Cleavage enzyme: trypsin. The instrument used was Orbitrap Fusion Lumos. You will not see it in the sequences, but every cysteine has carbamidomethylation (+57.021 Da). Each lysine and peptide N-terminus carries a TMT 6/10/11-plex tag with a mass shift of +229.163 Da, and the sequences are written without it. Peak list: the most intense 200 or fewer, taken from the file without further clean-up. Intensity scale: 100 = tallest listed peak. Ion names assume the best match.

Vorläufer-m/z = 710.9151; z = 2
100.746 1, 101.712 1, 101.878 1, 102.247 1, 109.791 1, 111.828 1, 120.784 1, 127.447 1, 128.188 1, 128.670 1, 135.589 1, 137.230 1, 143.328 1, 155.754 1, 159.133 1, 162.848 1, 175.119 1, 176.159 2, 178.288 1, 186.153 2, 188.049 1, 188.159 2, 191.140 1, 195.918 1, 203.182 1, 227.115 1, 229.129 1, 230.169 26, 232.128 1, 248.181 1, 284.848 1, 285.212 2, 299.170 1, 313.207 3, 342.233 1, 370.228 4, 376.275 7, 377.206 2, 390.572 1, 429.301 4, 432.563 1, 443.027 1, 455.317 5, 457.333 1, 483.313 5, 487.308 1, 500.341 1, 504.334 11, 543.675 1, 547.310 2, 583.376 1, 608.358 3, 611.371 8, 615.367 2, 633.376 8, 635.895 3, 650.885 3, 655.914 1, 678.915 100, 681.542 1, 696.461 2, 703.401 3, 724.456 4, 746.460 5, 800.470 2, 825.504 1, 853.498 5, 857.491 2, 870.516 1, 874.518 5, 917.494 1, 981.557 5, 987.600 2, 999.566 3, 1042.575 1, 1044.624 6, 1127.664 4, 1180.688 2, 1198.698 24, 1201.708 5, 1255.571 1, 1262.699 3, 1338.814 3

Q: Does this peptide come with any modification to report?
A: Yes. Present: oxidation on M1.

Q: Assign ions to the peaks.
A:
678.915: precursor-CH4SO++
230.169: cleaved tag
504.334: y2
611.371: b4-CH4SO
633.376: y3
376.275: y1
1044.624: y7
981.557: b7-CH4SO
853.498: b6-CH4SO
483.313: b3-CH4SO
746.460: y4
874.518: y5
370.228: b2-CH4SO
724.456: b5-CH4SO
857.491: y5-NH3
987.600: y6
377.206: b1
547.310: b3
615.367: y3-H2O
487.308: y2-NH3
917.494: b6

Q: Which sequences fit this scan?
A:
1. M(ox)GIQLEQK (99%)

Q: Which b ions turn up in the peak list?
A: b1, b3 and b6.